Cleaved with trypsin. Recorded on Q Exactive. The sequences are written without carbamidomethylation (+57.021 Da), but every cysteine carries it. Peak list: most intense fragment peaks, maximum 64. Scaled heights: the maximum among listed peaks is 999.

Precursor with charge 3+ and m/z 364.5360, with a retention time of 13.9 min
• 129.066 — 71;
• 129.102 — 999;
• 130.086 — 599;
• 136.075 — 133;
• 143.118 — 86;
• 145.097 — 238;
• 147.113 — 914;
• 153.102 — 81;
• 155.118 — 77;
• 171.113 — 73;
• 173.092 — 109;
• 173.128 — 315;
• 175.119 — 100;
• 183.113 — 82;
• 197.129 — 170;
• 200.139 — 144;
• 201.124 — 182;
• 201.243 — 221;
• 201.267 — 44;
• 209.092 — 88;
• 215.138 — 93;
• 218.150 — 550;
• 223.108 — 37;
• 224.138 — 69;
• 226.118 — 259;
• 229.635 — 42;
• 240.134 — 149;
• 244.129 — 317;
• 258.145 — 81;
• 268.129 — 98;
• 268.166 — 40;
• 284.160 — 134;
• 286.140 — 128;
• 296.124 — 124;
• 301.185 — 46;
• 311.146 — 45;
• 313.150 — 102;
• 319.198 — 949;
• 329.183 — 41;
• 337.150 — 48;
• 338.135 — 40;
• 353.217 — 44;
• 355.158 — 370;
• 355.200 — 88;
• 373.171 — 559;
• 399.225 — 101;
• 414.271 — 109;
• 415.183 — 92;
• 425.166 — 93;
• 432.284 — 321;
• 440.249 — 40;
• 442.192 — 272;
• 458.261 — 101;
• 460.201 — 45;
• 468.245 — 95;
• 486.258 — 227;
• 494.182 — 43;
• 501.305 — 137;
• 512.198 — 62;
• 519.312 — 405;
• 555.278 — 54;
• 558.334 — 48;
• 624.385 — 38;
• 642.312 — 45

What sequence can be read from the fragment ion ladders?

The neutral mass of the precursor (m/z 364.5360, 3+) is 1090.586 Da.

Here is the y series, read from the C-terminus and starting from water plus a proton (19.018):
y1 147.113: +128.095 = K
y2 218.150: +71.037 = A
y3 319.198: +101.048 = T
y4 432.284: +113.086 = L/I
y5 519.312: +87.028 = S
Last y ion to MH+: 572.28 = a gap that this step does not resolve

b series, N-terminal end first, starting from the mass of a proton (1.007):
b2 244.129: +243.122 = a mass that would fit D + K, or R + S
b3 373.171: +129.042 = E
b4 486.258: +113.087 = L/I

Given the precursor mass, the b ion at 486.258 and the y ion at 519.312 break bonds that are 87.03 apart: S

From these steps alone: [gap 243.122]ELSSLTAK. Any L could be I.

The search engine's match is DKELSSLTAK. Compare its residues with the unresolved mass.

DK accounts for the 243.122 gap (calc. 243.122).
The peptide's calculated mass is 1090.587 Da.

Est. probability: 99%
Interpreted peaks: y1-H2O 129.10; y1-NH3 130.09; TA-CO internal 145.10; y1 147.11; TA internal 173.09; LT-H2O internal 197.13; y2-H2O 200.14; y2-NH3 201.12; LT internal 215.14; y2 218.15; b2-H2O 226.12; KE-H2O internal 240.13; b2 244.13; KE internal 258.15; y3-H2O 301.19; y3 319.20; b3-H2O 355.16; b3 373.17; y4-H2O 414.27; y4 432.28; a4 458.26; b4-H2O 468.25; b4 486.26; y5-H2O 501.31; y5 519.31; b5-H2O 555.28; b6-H2O 642.31